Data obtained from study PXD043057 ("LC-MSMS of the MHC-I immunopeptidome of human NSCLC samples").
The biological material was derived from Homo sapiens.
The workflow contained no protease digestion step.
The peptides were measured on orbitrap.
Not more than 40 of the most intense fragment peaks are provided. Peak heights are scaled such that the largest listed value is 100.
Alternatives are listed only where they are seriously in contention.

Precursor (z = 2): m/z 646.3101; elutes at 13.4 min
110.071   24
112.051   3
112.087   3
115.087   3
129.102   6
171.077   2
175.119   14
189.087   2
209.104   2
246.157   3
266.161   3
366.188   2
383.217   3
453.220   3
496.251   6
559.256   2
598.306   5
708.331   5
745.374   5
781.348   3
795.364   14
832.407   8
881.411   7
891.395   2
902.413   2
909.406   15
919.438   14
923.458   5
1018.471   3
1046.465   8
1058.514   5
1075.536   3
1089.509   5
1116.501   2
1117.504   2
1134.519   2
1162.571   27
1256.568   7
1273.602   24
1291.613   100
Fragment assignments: y1 +R = 175.12; y2 +A = 246.16; y3 +H = 383.22; y5 +SQ = 598.31; y6 +F = 745.37; y7 +S = 832.41; y8 +S = 919.44; y9 +R = 1075.54; y10 +S = 1162.57; b7 = 781.35; b8 +Q = 909.41; b9 +H = 1046.47; b10 +A = 1117.50; b10 2+ = 559.26; y3-NH3 = 366.19; y8-NH3 = 902.41; y9-NH3 = 1058.51; b8-H2O = 891.40; a2 = 189.09; a8 = 881.41; a9 = 1018.47; a10 = 1089.51; precursor = 1291.61; internal HA = 209.10; H immonium = 110.07; R-NH3 immonium = 112.09
Putative IDs:
* ESRSSFSQHAR | very high, 99%
Precursor error: -0.7 ppm
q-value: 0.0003
Protein match: Prelamin-A/C (LMNA, P02545)
Taxon: Homo sapiens
Measured neutral mass: 1290.606 Da
Order taken from the database: none
Further peaks fit a co-eluting peptide: TEHKSPDGRTY [z=2] - b4 = 496.25; y6 = 708.33; b7 = 795.36; y8 = 923.46